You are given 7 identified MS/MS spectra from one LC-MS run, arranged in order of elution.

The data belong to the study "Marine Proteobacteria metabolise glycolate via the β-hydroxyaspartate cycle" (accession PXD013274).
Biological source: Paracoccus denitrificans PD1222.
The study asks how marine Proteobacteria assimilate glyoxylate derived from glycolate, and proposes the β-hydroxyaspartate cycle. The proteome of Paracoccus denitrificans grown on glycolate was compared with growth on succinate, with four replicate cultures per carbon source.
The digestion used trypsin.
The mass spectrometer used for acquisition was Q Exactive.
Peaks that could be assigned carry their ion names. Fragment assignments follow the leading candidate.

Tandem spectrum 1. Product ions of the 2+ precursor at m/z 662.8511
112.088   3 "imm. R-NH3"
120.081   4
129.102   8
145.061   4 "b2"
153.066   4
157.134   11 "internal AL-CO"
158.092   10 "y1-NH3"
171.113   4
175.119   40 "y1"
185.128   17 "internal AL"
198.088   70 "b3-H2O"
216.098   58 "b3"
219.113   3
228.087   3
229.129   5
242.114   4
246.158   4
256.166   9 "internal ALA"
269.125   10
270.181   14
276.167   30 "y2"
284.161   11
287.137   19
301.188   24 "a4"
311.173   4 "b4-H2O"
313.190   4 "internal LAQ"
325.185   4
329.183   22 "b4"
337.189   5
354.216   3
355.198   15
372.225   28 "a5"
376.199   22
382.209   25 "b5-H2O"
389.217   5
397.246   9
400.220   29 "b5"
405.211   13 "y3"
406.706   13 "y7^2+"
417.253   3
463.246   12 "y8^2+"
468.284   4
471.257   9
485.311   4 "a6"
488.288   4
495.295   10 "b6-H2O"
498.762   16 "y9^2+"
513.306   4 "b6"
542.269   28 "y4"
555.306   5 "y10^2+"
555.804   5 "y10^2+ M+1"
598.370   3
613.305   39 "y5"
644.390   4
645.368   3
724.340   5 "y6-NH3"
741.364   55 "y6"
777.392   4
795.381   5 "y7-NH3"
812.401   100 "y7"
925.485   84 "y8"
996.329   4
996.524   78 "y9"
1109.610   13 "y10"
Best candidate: GSALALAQAHETR, 99%
Modifications: none
Protein match: Porphobilinogen deaminase (hemC, A1B853)
Protein's organism: Paracoccus denitrificans

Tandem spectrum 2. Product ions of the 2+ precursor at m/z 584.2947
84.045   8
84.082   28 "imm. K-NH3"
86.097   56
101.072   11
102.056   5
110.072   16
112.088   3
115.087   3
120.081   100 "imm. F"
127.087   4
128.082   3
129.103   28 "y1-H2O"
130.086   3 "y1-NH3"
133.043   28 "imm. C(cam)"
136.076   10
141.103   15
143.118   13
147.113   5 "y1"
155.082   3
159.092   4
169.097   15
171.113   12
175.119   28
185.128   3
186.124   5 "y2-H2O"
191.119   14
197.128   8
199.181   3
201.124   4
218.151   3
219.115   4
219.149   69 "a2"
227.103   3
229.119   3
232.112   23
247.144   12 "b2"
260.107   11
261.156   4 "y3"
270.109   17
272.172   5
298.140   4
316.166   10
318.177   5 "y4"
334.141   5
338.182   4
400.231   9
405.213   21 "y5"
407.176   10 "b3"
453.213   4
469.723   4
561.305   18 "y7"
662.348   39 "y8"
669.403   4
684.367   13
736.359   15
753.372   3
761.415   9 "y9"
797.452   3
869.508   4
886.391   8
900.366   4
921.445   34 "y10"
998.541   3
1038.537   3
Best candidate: FVC(cam)VTGVSGGGK, 99%
Modifications: carbamidomethylation on C3
Protein match: UvrABC system protein A (uvrA, A1B4A0)
Protein's organism: Paracoccus denitrificans

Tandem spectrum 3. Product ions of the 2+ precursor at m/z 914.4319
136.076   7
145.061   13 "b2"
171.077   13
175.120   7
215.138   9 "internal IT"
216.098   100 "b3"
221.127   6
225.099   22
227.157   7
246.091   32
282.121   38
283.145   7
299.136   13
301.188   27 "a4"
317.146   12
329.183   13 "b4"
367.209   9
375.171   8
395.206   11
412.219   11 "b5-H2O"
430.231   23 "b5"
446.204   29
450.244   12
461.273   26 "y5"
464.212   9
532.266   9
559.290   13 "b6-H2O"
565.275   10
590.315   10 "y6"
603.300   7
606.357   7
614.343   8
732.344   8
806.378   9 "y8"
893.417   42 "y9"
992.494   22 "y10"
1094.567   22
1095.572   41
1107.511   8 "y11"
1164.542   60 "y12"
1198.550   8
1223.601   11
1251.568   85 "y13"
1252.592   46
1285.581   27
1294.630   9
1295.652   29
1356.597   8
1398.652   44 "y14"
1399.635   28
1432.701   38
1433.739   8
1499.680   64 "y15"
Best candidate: SGAITFSGDVSSEEGGTVK, 99%
Modifications: none
Protein match: DUF2125 domain-containing protein (Pden_2686, A1B5H9)
Protein's organism: Paracoccus denitrificans
Probably co-isolated: SHGIHAEPTTMGLTFAR, charge 2, m/z 913.46; its peaks: 175.120 -> y1; 225.099 -> b2; 282.121 -> b3; 395.206 -> b4; 532.266 -> b5; 603.300 -> b6; 732.344 -> b7; 1094.567 -> y10

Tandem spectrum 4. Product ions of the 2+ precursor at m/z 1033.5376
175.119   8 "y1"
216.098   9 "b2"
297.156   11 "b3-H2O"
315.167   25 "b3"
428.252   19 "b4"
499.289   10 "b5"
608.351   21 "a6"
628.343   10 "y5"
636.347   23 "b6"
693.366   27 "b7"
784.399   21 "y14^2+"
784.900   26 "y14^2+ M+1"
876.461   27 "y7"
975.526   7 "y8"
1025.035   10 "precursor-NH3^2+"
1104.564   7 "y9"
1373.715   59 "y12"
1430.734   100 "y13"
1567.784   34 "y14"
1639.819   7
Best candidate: NTVLAHGPTAEVFTPENLR, 99%
Modifications: none
Protein match: ABC transporter related protein (Pden_1258, A1B1G9)
Protein's organism: Paracoccus denitrificans

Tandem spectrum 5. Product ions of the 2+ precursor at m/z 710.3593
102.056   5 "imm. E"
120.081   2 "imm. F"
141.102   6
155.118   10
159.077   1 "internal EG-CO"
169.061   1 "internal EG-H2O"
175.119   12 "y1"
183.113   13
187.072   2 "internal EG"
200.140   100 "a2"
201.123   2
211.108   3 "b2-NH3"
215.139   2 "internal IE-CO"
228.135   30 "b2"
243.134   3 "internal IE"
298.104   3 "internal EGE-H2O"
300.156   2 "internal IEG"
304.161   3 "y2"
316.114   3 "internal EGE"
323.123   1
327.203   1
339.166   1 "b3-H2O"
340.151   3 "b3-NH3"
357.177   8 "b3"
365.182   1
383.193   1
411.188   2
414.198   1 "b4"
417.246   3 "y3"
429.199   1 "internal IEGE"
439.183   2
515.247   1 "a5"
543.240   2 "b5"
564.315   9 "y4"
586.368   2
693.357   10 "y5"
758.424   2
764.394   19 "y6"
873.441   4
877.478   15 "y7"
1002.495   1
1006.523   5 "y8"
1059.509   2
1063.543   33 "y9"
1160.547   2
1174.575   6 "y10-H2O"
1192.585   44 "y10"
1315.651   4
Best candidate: NIEGELAEFLER, 99%
Modifications: none
Protein match: Beta-lactamase domain protein (Pden_2228, A1B476)
Protein's organism: Paracoccus denitrificans

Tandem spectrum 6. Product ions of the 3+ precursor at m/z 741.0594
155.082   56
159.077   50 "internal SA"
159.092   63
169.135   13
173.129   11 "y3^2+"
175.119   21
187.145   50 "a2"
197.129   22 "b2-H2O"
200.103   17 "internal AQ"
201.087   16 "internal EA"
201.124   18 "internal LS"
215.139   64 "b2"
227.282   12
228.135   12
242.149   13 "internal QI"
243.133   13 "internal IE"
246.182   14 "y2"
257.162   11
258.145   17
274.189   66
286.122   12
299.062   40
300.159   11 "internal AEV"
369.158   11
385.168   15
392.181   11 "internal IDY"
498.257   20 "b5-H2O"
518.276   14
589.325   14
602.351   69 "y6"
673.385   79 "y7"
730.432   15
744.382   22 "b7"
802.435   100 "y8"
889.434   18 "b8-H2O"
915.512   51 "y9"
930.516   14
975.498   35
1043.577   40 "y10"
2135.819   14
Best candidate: ITEATIDYLSAQIEAGAEVVK, 90%
Modifications: none
Protein match: Uroporphyrinogen decarboxylase (hemE, A1B852)
Protein's organism: Paracoccus denitrificans

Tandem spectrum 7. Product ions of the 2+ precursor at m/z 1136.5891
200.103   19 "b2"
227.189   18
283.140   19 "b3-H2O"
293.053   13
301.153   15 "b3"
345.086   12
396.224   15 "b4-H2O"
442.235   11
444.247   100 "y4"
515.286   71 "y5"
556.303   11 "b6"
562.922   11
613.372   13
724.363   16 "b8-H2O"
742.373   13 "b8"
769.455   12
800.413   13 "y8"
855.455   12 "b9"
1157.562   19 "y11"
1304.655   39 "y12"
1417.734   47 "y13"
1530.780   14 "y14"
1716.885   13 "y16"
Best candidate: AQTLAADAIIFDLEDAVAPAEK, 90%
Modifications: none
Protein match: Citryl-CoA lyase (Pden_0563, A1AZI1)
Protein's organism: Paracoccus denitrificans